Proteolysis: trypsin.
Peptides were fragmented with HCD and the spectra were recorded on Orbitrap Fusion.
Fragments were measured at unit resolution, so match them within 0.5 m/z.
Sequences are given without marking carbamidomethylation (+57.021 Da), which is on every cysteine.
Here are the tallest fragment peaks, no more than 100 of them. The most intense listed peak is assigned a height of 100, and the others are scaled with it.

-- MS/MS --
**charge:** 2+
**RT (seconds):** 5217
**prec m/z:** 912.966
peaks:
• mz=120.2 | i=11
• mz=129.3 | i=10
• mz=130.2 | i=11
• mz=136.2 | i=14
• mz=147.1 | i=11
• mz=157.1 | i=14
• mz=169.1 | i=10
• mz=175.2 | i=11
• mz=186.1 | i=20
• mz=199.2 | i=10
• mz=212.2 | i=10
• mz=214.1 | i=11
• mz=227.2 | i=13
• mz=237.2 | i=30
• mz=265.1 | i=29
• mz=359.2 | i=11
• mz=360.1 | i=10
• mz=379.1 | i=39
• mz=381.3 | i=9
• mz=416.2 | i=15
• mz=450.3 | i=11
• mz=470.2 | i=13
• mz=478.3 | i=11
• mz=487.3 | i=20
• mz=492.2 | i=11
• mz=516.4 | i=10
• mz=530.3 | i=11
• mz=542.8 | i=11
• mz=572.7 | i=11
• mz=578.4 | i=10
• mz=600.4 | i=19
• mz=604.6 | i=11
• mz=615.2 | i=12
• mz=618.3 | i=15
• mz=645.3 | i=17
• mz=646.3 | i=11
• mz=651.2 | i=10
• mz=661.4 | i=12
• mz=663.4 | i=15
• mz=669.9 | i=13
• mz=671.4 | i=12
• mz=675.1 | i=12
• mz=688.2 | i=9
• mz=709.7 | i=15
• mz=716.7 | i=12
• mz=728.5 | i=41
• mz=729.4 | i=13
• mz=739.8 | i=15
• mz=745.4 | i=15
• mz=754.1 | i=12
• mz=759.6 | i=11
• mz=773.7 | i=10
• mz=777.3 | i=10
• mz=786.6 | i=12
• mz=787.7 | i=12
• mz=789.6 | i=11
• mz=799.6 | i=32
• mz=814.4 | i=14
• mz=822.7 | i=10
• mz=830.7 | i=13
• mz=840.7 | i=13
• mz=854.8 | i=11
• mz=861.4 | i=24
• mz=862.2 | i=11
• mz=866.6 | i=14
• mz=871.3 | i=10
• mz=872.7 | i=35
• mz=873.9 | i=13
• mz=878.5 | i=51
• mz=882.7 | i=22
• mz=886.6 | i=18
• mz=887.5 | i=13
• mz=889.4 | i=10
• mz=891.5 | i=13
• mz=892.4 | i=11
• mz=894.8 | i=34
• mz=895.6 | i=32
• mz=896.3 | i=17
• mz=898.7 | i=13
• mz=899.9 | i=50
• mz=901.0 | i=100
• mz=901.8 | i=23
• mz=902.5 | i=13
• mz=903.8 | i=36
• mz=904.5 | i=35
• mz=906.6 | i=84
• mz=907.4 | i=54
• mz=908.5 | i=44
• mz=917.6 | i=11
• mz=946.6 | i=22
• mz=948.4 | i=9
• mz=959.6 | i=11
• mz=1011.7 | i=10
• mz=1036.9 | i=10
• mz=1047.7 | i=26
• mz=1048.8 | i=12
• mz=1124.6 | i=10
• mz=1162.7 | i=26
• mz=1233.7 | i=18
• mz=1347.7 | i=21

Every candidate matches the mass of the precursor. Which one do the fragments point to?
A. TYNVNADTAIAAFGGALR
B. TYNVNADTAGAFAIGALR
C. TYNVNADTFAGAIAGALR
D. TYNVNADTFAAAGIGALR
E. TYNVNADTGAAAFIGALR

Pick C, TYNVNADTFAGAIAGALR. Matched b and y ion counts: 13 for A, 14 for B, 18 for C, 15 for D and 14 for E.

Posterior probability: 0.99
Fragment assignments:
120.2,imm(F)
136.2,imm(Y)
175.2,y1+
237.2,a2+
265.1,b2+
359.2,y3+
379.1,b3+
416.2,y4+
450.3,a4+
478.3,b4+
487.3,y5+
600.4,y6+
645.3,b6-H2O+
663.4,b6+
671.4,y7+
728.5,y8+
729.4,y8+ M+1
799.6,y9+
861.4,b8-H2O+
862.2,b8-H2O+ M+1
903.8,parent-H2O++
946.6,y10+
1047.7,y11+
1048.8,y11+ M+1
1162.7,y12+
1233.7,y13+
1347.7,y14+